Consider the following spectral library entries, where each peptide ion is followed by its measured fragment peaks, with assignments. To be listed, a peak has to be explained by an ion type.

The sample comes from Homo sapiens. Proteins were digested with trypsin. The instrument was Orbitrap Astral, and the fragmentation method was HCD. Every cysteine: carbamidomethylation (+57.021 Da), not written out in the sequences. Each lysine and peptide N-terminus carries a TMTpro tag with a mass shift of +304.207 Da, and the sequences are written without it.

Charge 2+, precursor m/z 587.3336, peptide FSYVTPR
136.075 96 imm(Y)
175.119 52 y1
255.145 49 y2-NH3
272.171 100 y2
452.283 37 b1
472.286 55 y4
539.316 58 b2
674.385 31 a3
702.377 44 b3
801.446 39 b4
Match probability: 99%

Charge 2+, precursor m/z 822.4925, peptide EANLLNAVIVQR
175.118 72 y1
286.150 36 y2-NH3
305.214 32 whole tag
434.258 100 b1
505.295 24 b2
515.335 51 y4
619.335 48 b3
704.425 80 a4
732.422 34 b4
817.506 28 a5
845.506 51 b5
912.557 36 y8
1025.644 32 y9
1030.581 44 b7
1129.656 35 b8
1210.725 67 y11
Match probability: 99%

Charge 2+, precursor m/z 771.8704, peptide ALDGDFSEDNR
112.086 14 imm(R-NH3)
120.080 7 imm(F)
158.093 8 y1-NH3
175.118 8 y1
272.134 29 y2-NH3
289.161 100 y2
376.254 17 b1
516.204 12 y4-NH3
604.365 16 b3
749.314 11 y6-H2O
767.333 60 y6
776.412 16 b5
922.358 9 y8-NH3
923.479 6 b6
939.376 64 y8
Match probability: 99%